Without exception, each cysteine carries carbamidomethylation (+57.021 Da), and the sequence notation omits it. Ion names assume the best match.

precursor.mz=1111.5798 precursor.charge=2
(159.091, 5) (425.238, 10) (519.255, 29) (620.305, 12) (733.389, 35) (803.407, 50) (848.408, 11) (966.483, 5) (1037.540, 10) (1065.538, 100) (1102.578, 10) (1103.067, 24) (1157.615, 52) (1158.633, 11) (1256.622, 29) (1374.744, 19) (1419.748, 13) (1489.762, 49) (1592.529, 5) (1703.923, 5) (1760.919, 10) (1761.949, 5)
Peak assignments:
- 1065.538: b9
- 1157.615: y10
- 803.407: b7
- 1489.762: b13
- 733.389: y6
- 519.255: y4
- 1103.067: precursor-NH3²⁺
- 1374.744: b12
- 1419.748: y12
- 620.305: y5
- 848.408: y7
- 425.238: internal PLVD
- 1760.919: b16
- 1102.578: precursor-H2O²⁺
- 1037.540: a9
- 159.091: immonium W
- 966.483: b8
- 1703.923: b15
Best match: RFGVEVDYVPLVDLTGWEK - highly likely
Elemental formula: C104H156N24O30 | Theoretical neutral mass: 2221.1419 Da | Precursor mass error: +1.4 ppm | Intensity explained: 90% | Bond coverage: 8 of 18 | From protein: O-succinylhomoserine sulfhydrylase (metZ, Q88LD4) | Position in protein: 135-153 | Taxon: Pseudomonas putida | Stretches of unproven order: R1-D7, P10-V12, W17-K19

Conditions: Sample: Pseudomonas putida KT2440. Conditions of this sample: strain: PaW85 (KT2440 isogenic); material: whole cells; genotype: rluA deletion; medium: M9 glucose + casamino acids; time: mid-log phase. Peptides were generated by digestion with trypsin. The spectra were recorded on LTQ Orbitrap XL.